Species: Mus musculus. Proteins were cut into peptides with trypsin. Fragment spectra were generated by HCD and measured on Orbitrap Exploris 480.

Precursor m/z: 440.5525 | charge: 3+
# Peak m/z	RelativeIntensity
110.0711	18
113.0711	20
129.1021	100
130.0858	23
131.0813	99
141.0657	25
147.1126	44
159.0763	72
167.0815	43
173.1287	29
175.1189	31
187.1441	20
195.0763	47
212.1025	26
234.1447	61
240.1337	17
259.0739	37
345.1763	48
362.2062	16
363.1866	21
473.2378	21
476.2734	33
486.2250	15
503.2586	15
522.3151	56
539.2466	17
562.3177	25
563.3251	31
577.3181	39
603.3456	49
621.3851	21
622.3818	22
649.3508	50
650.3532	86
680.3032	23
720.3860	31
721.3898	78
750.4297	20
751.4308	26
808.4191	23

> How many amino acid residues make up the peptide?
It has 11 residues.

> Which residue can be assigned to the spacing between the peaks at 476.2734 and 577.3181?
The spacing comes out at 101.0447. That corresponds to threonine (T), residue mass 101.0477.

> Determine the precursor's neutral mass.
1318.636 Da = 3 × (m/z − 1.00728).

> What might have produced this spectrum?
NKENQETLESK (secure, 99%)

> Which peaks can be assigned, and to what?
113.0711 b2-H2O 2+, 129.1021 y1-H2O, 130.0858 y1-NH3, 147.1126 y1, 234.1447 y2, 345.1763 y3-H2O, 363.1866 y3, 476.2734 y4, 486.2250 b4, 577.3181 y5

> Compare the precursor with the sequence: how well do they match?
The m/z should be 440.5528 in theory, so the error is -0.6 ppm.

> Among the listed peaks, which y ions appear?
y1, y2, y3, y4 and y5.